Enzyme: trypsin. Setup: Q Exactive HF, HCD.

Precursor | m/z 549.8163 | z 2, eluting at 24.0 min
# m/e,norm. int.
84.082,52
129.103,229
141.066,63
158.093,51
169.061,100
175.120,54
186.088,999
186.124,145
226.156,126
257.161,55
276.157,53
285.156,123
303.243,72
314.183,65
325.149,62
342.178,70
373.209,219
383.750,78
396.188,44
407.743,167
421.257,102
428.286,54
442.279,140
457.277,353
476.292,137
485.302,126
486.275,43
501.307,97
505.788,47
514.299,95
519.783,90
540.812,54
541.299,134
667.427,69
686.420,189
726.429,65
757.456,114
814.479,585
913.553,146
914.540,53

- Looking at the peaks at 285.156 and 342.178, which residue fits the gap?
  Peak-to-peak difference 57.022; matches glycine (G), residue mass 57.021.

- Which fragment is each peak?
  276.157  y2
373.209  y3
501.307  y4
686.420  y6
757.456  y7
814.479  y8
407.743  y8(2+)
913.553  y9
457.277  y9(2+)
514.299  y10(2+)
186.088  b2
285.156  b3
342.178  b4
726.429  b8
476.292  b10(2+)
505.788  y10-NH3(2+)
169.061  b2-NH3
325.149  b4-NH3
396.188  b5-NH3
158.093  a2
257.161  a3
314.183  a4
540.812  precursor-H2O(2+)
541.299  precursor-NH3(2+)
186.124  GK internal
226.156  KP internal
84.082  imm K-NH3

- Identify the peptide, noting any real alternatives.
  ANVGAGKKPKE
Reliability: 99%

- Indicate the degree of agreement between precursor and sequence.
  theoretical_mz=549.8169; error=-1.1 ppm.

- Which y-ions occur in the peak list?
  y2, y3, y4, y6, y7, y8, y9 and y10.

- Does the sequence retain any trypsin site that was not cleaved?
  2, C-terminal to K7 and K10.